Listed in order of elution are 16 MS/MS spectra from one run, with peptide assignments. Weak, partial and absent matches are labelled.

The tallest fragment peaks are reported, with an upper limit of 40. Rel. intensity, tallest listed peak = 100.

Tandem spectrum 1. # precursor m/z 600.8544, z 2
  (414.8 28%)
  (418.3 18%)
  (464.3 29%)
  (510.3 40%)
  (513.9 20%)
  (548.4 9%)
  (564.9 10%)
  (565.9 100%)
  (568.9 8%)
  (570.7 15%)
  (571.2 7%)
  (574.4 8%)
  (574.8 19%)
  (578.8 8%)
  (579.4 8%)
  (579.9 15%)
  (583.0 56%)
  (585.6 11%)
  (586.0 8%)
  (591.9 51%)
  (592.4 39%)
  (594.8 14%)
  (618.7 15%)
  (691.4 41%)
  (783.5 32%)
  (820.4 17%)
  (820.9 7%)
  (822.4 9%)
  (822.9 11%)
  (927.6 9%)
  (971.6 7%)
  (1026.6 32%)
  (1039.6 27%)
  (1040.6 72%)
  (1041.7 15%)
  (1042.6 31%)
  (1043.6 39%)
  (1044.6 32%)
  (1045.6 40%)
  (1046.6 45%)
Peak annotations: 414.8 b5++, 418.3 b1, 464.3 b6++, 510.3 y4, 513.9 b7++, 591.9 precursor-H2O++, 691.4 b4, 783.5 y7, 927.6 b6, 1026.6 b7
Sequences that fit:
  [TMTpro]-LSGEHVVR (98%)
Elemental formula: C46[13C]7H90N14[15N]2O15; Monoisotopic mass: 1199.6947 Da; Mass error: -0.4 ppm; Intensity explained: 30%; Neutral mass: 1199.694 Da

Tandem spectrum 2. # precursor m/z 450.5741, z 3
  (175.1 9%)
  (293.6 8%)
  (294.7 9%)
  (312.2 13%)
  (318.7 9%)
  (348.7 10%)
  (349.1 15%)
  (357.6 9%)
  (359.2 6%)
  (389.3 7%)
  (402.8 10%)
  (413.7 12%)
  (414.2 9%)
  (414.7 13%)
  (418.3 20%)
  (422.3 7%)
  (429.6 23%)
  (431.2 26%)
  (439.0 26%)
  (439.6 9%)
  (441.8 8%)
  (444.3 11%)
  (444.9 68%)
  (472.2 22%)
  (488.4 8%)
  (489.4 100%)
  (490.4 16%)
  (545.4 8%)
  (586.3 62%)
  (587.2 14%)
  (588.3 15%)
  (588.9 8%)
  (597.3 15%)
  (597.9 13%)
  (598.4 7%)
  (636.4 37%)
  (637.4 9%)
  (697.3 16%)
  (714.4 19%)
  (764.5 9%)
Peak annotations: 175.1 y1, 293.6 y4++, 312.2 y2, 357.6 y5++, 418.3 b1, 422.3 y6-H2O++, 444.9 precursor-H2O+++, 472.2 y3, 489.4 b2, 490.4 b2 M+1, 586.3 y4, 587.2 y4 M+1, 588.3 b7++, 636.4 b3, 637.4 b3 M+1, 697.3 y5-NH3, 714.4 y5, 764.5 b4
Sequences that fit:
  [TMTpro]-LAFQNC[Carbamidomethyl]HR (99%)
Elemental formula: C52[13C]7H93N17[15N]2O15S; Monoisotopic mass: 1348.6995 Da; Mass error: +0.7 ppm; Intensity explained: 63%; Neutral mass: 1348.700 Da

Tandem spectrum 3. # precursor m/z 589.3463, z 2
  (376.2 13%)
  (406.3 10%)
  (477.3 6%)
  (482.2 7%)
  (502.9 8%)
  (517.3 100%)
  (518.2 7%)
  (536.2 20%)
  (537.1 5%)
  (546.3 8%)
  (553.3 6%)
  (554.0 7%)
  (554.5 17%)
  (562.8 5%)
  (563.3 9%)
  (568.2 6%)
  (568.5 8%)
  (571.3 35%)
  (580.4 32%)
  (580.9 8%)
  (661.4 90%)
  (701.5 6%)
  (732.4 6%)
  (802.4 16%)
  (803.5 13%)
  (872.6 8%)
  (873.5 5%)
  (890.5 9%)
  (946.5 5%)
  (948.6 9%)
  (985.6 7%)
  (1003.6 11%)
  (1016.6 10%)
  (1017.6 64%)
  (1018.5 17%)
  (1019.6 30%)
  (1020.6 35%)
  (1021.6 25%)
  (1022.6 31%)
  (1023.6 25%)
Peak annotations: 376.2 b1, 517.3 y5, 518.2 y5 M+1, 546.3 b3, 580.4 precursor-H2O++, 661.4 b4, 732.4 b5, 802.4 y8, 890.5 b7, 985.6 b8-H2O, 1003.6 b8
Sequences that fit:
  [TMTpro]-AGIDAASLR (99%)
Elemental formula: C44[13C]7H89N13[15N]2O16; Monoisotopic mass: 1176.6787 Da; Mass error: -0.6 ppm; Intensity explained: 40%; Neutral mass: 1176.678 Da

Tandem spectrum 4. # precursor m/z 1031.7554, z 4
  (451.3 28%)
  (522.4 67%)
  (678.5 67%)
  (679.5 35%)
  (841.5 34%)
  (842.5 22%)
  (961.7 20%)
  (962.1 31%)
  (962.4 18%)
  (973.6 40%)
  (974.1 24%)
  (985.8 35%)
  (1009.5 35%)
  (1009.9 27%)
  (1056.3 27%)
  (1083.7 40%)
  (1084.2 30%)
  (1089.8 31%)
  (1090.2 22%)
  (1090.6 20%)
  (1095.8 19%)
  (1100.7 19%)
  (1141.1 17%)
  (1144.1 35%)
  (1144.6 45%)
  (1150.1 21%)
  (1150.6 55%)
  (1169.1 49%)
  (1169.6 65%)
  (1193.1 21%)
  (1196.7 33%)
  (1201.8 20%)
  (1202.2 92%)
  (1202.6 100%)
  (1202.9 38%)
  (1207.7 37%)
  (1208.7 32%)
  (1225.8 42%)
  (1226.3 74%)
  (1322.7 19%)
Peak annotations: 451.3 y1, 522.4 y2, 678.5 y4, 679.5 y4 M+1, 841.5 y5, 842.5 y5 M+1, 961.7 b27+++, 1100.7 y8, 1169.6 y33+++, 1201.8 b35+++ or b22-NH3++, 1207.7 b10, 1208.7 b10 M+1
Sequences that fit:
  [TMTpro]-ASVGTDTVGDGQNGNDC[Carbamidomethyl]NGHGTHVGGIAAGTTYGVAK[TMTpro] (60%)
  none of these (40%)
Neutral mass: 4122.992 Da

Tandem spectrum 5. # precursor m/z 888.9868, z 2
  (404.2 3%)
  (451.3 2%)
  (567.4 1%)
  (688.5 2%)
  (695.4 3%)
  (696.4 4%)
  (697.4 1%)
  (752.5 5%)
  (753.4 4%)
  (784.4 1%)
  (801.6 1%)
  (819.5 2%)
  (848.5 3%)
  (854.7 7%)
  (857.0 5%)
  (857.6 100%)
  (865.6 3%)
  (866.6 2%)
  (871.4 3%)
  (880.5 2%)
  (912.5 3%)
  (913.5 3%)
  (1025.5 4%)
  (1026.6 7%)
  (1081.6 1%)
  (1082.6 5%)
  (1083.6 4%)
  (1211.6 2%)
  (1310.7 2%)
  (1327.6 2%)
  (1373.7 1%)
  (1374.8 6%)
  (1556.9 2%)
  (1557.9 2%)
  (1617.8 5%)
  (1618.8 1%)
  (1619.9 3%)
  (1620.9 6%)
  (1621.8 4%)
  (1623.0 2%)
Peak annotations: 404.2 b1, 451.3 y1, 567.4 b2, 695.4 y3, 696.4 b3, 697.4 b3 M+1, 752.5 y4, 848.5 y5-NH3, 865.6 y5, 912.5 b5, 1025.5 b6, 1081.6 y7, 1082.6 b7, 1083.6 b7 M+1, 1373.7 y9
Sequences that fit:
  [TMTpro]-VYESELGPM[Oxidation]K[TMTpro] (90%)
Elemental formula: C67[13C]14H131N13[15N]4O24S; Monoisotopic mass: 1775.9625 Da; Mass error: -1.9 ppm; Intensity explained: 20%; Neutral mass: 1775.959 Da

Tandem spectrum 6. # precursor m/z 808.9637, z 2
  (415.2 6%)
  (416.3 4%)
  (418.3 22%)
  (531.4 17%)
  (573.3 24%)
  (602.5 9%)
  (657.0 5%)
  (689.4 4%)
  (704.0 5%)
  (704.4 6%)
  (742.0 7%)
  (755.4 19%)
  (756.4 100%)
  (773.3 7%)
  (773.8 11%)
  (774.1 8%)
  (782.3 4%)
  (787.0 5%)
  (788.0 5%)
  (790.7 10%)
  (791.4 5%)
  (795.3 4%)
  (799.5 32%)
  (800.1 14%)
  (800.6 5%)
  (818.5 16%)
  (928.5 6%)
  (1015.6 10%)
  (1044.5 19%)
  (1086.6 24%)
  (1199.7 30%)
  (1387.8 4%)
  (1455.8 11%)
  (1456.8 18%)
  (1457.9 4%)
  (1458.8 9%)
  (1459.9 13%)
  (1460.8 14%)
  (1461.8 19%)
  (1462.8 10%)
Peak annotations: 418.3 b1, 531.4 b2, 573.3 y5, 602.5 b3, 689.4 b4, 782.3 y7-NH3, 799.5 y7, 800.1 precursor-H2O++, 818.5 b5, 928.5 y8, 1015.6 y9, 1044.5 b7, 1086.6 y10, 1199.7 y11
Sequences that fit:
  [TMTpro]-LIASEPEPLTSR (99%)
Elemental formula: C65[13C]7H122N16[15N]2O23; Monoisotopic mass: 1615.9106 Da; Mass error: +1.4 ppm; Intensity explained: 42%; Neutral mass: 1615.913 Da

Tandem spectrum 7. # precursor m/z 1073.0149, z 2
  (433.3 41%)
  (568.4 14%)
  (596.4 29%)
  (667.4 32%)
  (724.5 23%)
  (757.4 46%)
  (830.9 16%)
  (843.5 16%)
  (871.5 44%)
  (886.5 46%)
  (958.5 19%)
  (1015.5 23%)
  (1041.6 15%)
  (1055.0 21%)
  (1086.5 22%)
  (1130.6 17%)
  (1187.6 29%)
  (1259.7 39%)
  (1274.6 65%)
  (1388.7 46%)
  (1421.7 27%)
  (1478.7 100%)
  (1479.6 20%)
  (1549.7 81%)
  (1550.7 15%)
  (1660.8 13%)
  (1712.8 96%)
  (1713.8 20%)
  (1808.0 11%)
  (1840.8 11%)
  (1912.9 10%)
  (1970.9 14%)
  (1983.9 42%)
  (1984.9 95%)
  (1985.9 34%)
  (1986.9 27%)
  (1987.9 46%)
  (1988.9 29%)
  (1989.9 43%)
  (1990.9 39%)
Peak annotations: 433.3 b1, 568.4 a2, 596.4 b2, 667.4 b3, 724.5 b4, 757.4 y6, 843.5 a5, 871.5 b5, 886.5 y7, 958.5 b6, 1015.5 y8, 1041.6 b7-H2O, 1086.5 y9, 1130.6 b8, 1187.6 y10, 1259.7 b9, 1274.6 y11, 1388.7 b10, 1421.7 y12, 1478.7 y13, 1479.6 y13 M+1, 1549.7 y14, 1550.7 y14 M+1, 1660.8 b13, 1712.8 y15, 1713.8 y15 M+1, 1808.0 b14, 1970.9 b15
Sequences that fit:
  [TMTpro]-QYAGFSTAEESNAFYR (99%)
Elemental formula: C90[13C]7H138N22[15N]2O31; Monoisotopic mass: 2144.0135 Da; Mass error: +0.8 ppm; Intensity explained: 70%; Neutral mass: 2144.015 Da

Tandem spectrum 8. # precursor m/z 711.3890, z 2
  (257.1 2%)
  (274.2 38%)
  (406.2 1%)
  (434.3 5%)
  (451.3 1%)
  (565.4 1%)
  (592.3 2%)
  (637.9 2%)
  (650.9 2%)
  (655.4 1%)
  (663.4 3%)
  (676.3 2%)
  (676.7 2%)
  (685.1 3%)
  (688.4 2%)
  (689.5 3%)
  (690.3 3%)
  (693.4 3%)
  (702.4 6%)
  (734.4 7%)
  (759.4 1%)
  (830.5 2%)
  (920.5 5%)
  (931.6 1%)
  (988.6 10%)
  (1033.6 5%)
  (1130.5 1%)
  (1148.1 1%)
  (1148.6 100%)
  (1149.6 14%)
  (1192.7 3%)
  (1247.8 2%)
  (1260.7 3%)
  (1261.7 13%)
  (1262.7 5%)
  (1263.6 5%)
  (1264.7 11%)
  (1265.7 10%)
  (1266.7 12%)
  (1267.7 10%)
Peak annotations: 274.2 y2, 434.3 b1, 592.3 b3, 663.4 b4, 702.4 precursor-H2O++, 734.4 b5, 920.5 b6, 988.6 y9, 1033.6 b7, 1148.6 b8, 1149.6 b8 M+1, 1247.8 b9
Sequences that fit:
  [TMTpro]-EGTAAWLDVR (99%)
Elemental formula: C57[13C]7H101N15[15N]2O19; Monoisotopic mass: 1420.7635 Da; Mass error: -0.1 ppm; Intensity explained: 65%; Neutral mass: 1420.763 Da

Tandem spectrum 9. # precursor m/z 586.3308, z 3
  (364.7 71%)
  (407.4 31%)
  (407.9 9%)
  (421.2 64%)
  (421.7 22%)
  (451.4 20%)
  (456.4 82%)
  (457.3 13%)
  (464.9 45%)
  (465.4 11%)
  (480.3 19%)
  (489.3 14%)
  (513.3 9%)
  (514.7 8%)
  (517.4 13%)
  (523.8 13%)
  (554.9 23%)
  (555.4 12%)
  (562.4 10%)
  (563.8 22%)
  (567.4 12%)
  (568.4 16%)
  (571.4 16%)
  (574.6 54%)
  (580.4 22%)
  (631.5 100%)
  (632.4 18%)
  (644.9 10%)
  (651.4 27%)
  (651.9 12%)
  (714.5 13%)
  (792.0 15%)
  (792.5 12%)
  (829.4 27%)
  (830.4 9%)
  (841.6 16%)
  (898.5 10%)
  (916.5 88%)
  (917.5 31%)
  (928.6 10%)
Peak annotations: 456.4 y4, 457.3 y4 M+1, 464.9 b6++, 513.3 b7-H2O++, 517.4 b2, 563.8 y10++, 567.4 y5-H2O, 568.4 y5-NH3, 580.4 precursor-H2O+++, 631.5 b3, 632.4 b3 M+1, 651.4 b9++, 714.5 y6, 792.0 b12++, 829.4 y7, 830.4 y7 M+1, 841.6 b5, 916.5 y8, 917.5 y8 M+1, 928.6 b6
Sequences that fit:
  [TMTpro]-LVNPLSDEEPALR (90%)
  [TMTpro]-LVNPISDEEPALR (5%)
Mass alone cannot separate the I and L versions.
Elemental formula: C71[13C]7H130N18[15N]2O25; Monoisotopic mass: 1755.9692 Da; Mass error: +0.8 ppm; Intensity explained: 57%; Neutral mass: 1755.971 Da

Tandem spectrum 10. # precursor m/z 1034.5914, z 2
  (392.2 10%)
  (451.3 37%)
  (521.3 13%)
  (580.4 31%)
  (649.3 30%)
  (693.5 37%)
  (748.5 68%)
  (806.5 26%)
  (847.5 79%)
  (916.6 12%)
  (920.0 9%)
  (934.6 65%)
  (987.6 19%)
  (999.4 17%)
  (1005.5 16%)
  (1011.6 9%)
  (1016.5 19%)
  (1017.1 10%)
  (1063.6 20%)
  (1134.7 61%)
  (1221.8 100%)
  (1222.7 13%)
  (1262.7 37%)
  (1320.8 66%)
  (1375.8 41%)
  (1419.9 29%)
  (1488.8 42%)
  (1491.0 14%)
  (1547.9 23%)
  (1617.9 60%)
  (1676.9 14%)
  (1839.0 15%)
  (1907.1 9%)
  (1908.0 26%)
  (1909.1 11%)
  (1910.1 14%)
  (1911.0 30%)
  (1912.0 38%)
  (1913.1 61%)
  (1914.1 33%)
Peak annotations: 392.2 b1, 451.3 y1, 521.3 b2, 580.4 y2, 649.3 b4, 693.5 y3, 748.5 b5, 806.5 y4, 847.5 b6, 916.6 y5-H2O or b7-H2O, 934.6 y5, 987.6 b8-H2O, 1005.5 b8, 1063.6 y6, 1134.7 y7, 1221.8 y8, 1222.7 y8 M+1, 1262.7 b10, 1320.8 y9, 1375.8 b11, 1419.9 y10, 1488.8 b12, 1491.0 y11, 1547.9 y12, 1617.9 b13, 1676.9 y13
Sequences that fit:
  [TMTpro]-SEGAVVSAEQLLEK[TMTpro] (99%)
Elemental formula: C78[13C]14H156N18[15N]4O30; Monoisotopic mass: 2067.1709 Da; Mass error: -1.3 ppm; Intensity explained: 76%; Neutral mass: 2067.168 Da

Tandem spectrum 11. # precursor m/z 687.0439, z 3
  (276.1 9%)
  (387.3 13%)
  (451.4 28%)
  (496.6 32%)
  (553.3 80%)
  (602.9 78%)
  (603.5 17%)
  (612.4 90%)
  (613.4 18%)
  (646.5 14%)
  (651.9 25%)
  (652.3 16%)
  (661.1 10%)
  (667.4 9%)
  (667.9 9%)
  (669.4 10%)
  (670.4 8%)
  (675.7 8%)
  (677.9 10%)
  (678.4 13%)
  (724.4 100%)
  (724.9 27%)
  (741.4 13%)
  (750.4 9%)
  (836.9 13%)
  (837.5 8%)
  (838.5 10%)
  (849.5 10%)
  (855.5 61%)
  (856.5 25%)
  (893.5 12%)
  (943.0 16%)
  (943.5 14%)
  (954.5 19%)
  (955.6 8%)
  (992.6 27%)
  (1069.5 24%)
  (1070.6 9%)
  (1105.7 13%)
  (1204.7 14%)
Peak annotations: 387.3 y3, 553.3 b7++, 602.9 b8++, 612.4 y6, 613.4 y6 M+1, 646.5 b3, 724.4 b10++, 741.4 y7, 836.9 b13++, 838.5 y8-NH3, 855.5 y8, 856.5 y8 M+1, 893.5 b14++, 943.0 b15++, 954.5 y9, 955.6 y9 M+1, 992.6 b6, 1105.7 b7, 1204.7 b8
Sequences that fit:
  [TMTpro]-DLLGC[Carbamidomethyl]ELVNEPGALVR (99%)
Elemental formula: C83[13C]7H152N22[15N]2O28S; Monoisotopic mass: 2058.1104 Da; Mass error: -0.3 ppm; Intensity explained: 67%; Neutral mass: 2058.110 Da

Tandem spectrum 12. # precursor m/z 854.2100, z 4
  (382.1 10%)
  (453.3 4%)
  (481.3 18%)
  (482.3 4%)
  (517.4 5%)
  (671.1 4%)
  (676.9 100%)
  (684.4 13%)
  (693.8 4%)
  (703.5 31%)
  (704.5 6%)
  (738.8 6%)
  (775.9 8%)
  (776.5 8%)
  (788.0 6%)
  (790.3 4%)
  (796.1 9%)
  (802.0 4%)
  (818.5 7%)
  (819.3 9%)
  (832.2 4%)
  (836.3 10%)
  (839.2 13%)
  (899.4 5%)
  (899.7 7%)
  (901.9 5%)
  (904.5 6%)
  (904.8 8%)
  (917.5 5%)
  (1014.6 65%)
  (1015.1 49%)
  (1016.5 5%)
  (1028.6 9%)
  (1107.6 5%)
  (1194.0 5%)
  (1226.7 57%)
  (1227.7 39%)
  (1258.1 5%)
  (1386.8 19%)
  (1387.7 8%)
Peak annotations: 481.3 y6++, 517.4 b2, 676.9 y16+++, 703.5 b3, 704.5 b3 M+1, 738.8 y18+++, 788.0 y12++, 796.1 y20+++, 839.2 y21+++, 899.7 b5, 901.9 y14++, 904.8 y23+++, 1014.6 y16++, 1028.6 b6, 1107.6 y18++, 1194.0 y20++, 1226.7 b20++, 1258.1 y21++, 1386.8 b10, 1387.7 b10 M+1
Sequences that fit:
  [TMTpro]-VLWPVEDGGEPQDLGQVVTEAEPGK[TMTpro]R (90%)
Elemental formula: C139[13C]14H243N35[15N]4O48; Monoisotopic mass: 3412.8124 Da; Mass error: -0.4 ppm; Intensity explained: 66%; Neutral mass: 3412.811 Da

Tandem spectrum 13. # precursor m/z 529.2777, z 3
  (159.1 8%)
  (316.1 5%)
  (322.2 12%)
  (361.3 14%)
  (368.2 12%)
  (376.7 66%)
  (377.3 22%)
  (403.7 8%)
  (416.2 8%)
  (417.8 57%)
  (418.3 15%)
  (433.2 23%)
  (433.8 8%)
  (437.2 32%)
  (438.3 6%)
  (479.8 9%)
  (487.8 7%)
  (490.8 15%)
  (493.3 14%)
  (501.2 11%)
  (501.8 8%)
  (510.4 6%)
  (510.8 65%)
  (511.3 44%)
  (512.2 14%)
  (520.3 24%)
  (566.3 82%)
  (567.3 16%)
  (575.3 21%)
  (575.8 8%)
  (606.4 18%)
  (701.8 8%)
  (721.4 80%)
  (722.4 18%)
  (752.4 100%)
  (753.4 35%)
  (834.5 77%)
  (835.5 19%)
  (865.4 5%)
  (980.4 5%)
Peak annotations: 159.1 imm W, 322.2 y2, 361.3 b4++, 376.7 y5++, 417.8 b5++, 433.2 y6++, 437.2 y3, 438.3 y3 M+1, 490.8 y7++, 493.3 b2, 501.8 b6-H2O++, 510.8 b6++, 566.3 y4, 567.3 y4 M+1, 575.3 b7++, 606.4 b3, 721.4 b4, 722.4 b4 M+1, 752.4 y5, 753.4 y5 M+1, 834.5 b5, 835.5 b5 M+1, 865.4 y6, 980.4 y7
Sequences that fit:
  [TMTpro]-STLDIWEDFR (99%)
Elemental formula: C66[13C]7H109N15[15N]2O22; Monoisotopic mass: 1584.8109 Da; Mass error: +0.3 ppm; Intensity explained: 79%; Neutral mass: 1584.811 Da

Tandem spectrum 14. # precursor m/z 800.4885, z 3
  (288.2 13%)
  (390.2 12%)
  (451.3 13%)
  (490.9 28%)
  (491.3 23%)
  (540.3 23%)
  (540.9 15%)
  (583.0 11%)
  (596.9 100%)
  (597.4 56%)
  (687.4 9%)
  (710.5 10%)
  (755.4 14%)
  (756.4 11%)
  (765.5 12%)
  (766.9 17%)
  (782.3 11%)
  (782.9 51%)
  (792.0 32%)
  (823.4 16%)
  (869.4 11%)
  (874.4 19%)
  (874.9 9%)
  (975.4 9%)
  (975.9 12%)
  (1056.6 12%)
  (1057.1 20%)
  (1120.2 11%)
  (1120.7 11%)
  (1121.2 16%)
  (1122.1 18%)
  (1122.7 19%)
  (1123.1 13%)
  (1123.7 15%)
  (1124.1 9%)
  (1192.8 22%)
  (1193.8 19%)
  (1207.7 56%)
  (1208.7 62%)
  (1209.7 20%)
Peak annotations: 288.2 y2, 490.9 b4++, 540.3 b5++, 596.9 b6++, 755.4 y7, 766.9 b9++, 1057.1 b15++, 1192.8 b6, 1193.8 b6 M+1, 1207.7 y11
Sequences that fit:
  [TMTpro]-K[TMTpro]AGDVIPEILGPVVDLR (90%)
Elemental formula: C97[13C]14H189N23[15N]4O30; Monoisotopic mass: 2398.4445 Da; Mass error: -0.3 ppm; Intensity explained: 36%; Neutral mass: 2398.444 Da

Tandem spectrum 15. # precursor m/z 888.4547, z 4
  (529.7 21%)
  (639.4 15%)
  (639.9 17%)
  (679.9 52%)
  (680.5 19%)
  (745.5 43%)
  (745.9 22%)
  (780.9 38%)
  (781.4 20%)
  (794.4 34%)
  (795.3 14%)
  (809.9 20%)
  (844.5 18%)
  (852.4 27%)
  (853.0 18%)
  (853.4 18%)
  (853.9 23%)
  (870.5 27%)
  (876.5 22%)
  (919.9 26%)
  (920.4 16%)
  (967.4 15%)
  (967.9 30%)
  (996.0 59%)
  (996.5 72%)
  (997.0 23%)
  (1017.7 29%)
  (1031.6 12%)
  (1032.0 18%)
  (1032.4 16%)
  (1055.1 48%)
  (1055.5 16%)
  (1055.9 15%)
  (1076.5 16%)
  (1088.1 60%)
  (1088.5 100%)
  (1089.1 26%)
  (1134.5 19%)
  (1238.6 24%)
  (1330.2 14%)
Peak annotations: 745.5 b13++, 780.9 b14++, 794.4 y6, 795.3 y6 M+1, 876.5 b7, 967.4 y17++, 996.0 y18++, 1031.6 y19++, 1076.5 b9, 1088.5 y20++, 1134.5 b22++, 1238.6 y23++
Sequences that fit:
  [TMTpro]-EAAGSGVTVNSVIAGPTHTGGVEDFVYELVDR (90%)
Elemental formula: C149[13C]7H245N39[15N]2O53; Monoisotopic mass: 3549.7912 Da; Mass error: -0.4 ppm; Intensity explained: 35%; Neutral mass: 3549.790 Da

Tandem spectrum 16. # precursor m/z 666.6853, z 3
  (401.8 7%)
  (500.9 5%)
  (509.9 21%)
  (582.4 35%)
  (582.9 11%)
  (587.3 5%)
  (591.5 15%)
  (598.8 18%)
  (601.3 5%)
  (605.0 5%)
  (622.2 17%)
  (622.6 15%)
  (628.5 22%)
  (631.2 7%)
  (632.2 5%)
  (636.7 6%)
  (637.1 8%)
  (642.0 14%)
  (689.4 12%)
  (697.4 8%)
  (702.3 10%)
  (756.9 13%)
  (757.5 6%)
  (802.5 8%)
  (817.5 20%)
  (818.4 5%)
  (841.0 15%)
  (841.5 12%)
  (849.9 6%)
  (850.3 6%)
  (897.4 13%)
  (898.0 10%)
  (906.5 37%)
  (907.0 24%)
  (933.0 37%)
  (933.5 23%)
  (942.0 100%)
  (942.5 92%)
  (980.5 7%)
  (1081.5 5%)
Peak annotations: 500.9 b7-H2O++, 509.9 b7++, 582.4 b8-H2O++, 587.3 y5, 591.5 b8++, 642.0 b9++, 689.4 b4, 697.4 b10-H2O++, 756.9 b11++, 802.5 b5, 817.5 y7, 818.4 y7 M+1, 841.0 b12-H2O++, 849.9 b12++, 897.4 b13-H2O++, 906.5 b13++, 933.0 b14-H2O++, 942.0 b14++, 980.5 y8, 1081.5 y9
Sequences that fit:
  [TMTpro]-IAAEIDTYTETWLAP (90%)
Elemental formula: C86[13C]7H141N17[15N]2O29; Monoisotopic mass: 1997.0318 Da; Mass error: +1.1 ppm; Intensity explained: 55%; Neutral mass: 1997.034 Da

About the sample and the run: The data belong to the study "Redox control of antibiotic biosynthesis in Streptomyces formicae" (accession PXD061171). The sample was obtained from Streptomyces formicae. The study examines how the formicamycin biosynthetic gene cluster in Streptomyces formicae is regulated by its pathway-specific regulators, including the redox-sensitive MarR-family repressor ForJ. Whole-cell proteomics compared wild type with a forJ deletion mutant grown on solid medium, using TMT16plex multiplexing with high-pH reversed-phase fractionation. Sample details: material: whole-cell biomass; medium: SFM agar; time: 5 days growth. Cleavage enzyme: trypsin. The instrument in this experiment was Orbitrap Eclipse; ions were fragmented by CID. Expect fragment mass errors of up to 0.5 m/z.